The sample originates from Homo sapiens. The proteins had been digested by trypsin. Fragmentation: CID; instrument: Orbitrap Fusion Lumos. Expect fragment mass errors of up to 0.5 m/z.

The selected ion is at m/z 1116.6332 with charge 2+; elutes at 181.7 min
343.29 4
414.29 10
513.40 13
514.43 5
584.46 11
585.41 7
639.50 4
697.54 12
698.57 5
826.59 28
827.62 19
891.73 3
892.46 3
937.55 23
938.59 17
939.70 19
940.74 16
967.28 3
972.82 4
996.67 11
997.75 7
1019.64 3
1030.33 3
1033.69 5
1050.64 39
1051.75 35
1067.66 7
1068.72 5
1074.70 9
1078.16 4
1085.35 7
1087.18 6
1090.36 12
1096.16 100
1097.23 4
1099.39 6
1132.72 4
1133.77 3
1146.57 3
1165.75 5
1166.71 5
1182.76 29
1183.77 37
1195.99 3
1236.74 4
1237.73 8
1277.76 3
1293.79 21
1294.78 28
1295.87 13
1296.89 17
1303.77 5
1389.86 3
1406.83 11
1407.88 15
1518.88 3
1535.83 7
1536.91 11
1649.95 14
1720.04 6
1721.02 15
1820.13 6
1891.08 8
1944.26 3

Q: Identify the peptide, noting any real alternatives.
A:
  (+229.16)-IAVALEIGADLPSNHVIDR (very strong, 99%)

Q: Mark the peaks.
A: 639.50 y5, 937.55 y8 +PSN, 1050.64 y9 +L, 1236.74 y11 +AD, 1293.79 y12 +G, 1406.83 y13 +I, 1535.83 y14 +E, 1720.04 y16 +AL, 343.29 b1 +(+229.16)-I, 414.29 b2 +A, 513.40 b3 +V, 584.46 b4 +A, 697.54 b5 +L, 826.59 b6 +E, 939.70 b7 +I, 996.67 b8 +G, 1067.66 b9 +A, 1182.76 b10 +D, 1295.87 b11 +L, 1033.69 y9-NH3, 1389.86 y13-NH3, 1518.88 y14-NH3, 1277.76 b11-H2O, 514.43 b3 iso1, 698.57 b5 iso1, 827.62 b6 iso1, 938.59 y8 iso1, 997.75 b8 iso1, 1068.72 b9 iso1

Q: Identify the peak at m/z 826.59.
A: Identity of m/z 826.59: b6 - the first 6 residues (IAVALE), charge 1+.

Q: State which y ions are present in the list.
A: y5, y8, y9, y11, y12, y13, y14 and y16.

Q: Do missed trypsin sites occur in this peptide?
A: No.